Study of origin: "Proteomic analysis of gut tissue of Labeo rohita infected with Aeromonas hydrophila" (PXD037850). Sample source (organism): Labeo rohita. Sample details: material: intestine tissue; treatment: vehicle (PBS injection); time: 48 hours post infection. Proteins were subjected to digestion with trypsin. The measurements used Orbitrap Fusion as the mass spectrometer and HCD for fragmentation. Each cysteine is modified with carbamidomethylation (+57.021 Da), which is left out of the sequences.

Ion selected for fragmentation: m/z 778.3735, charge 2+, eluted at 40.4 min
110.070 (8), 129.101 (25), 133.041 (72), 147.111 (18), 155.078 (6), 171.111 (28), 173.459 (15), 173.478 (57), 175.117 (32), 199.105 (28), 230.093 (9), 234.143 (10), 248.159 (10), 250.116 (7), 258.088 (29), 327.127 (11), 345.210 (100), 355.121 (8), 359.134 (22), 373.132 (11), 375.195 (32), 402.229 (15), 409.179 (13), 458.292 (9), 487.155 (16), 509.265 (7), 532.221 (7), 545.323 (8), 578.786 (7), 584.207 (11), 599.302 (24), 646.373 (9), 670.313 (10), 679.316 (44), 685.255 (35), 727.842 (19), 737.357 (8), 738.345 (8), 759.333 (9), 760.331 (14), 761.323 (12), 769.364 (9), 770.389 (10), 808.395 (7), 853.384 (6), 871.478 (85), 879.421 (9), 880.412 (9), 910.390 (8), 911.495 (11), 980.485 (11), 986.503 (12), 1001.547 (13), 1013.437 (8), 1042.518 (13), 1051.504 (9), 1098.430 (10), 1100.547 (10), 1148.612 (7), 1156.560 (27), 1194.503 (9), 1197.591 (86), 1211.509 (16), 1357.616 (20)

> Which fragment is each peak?
147.111 → y1 +K
248.159 → y2 +T
345.210 → y3 +P
458.292 → y4 +L
545.323 → y5 +S
646.373 → y6 +T
871.478 → y8 +PQ
986.503 → y9 +D
1100.547 → y10 +N
1197.591 → y11 +P
599.302 → y11²⁺
1357.616 → y12 +C
679.316 → y12²⁺
727.842 → y13²⁺ +P
199.105 → b2 +TP
359.134 → b3 +C
685.255 → b6 +PND
1098.430 → b10
129.101 → y1-H2O
670.313 → y12-H2O²⁺
1194.503 → b11-NH3
171.111 → a2
769.364 → prec-H2O²⁺
230.093 → internal PC-CO
258.088 → internal PC
327.127 → internal PND
487.155 → internal CPND
584.207 → internal PCPND
133.041 → immonium C(cam)

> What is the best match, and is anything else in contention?
1) TPCPNDPQTSLPTK, probability 0.99